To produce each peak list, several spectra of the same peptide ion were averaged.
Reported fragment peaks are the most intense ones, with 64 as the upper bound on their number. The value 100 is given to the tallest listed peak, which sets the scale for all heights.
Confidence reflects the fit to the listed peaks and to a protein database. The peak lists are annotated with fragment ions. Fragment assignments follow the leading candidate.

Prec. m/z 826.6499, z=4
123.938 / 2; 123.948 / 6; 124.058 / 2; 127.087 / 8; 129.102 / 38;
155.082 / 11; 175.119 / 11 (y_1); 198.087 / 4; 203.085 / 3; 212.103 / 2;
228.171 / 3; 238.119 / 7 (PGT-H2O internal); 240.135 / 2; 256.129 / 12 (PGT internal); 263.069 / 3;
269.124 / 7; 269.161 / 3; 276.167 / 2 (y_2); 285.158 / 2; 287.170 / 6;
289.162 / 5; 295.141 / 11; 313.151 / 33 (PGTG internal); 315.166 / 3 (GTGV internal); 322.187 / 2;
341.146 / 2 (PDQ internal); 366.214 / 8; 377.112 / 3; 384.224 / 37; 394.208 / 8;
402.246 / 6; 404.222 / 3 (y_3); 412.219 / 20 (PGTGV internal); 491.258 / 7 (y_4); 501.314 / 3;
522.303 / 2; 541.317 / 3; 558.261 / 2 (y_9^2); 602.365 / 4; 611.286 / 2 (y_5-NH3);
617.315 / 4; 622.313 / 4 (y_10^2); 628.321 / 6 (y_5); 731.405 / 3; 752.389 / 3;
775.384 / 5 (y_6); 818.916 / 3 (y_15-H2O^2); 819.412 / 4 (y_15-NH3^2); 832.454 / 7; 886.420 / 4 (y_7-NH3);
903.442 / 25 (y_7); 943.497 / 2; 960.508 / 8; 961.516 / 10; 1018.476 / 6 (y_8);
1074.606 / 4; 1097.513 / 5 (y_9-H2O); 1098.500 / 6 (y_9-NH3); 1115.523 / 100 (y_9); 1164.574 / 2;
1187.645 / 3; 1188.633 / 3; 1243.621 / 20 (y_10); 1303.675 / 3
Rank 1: DSVDAN[+0.9840]WRSTFQQLPGTGVKPDQFHSQTR [90%]
PTMs: deamidation on N6 | Molecular formula: C143H215N43O48 | Calculated mass: 3302.5705 Da | Protein: 2-oxoglutarate dehydrogenase E1 component (sucA, P0AFG3) | Protein positions: 35-63 | Protein's organism: Escherichia coli | Residues whose order the peaks leave open: D1-V19

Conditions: The sample was prepared from Escherichia coli. Fragmentation technique: HCD.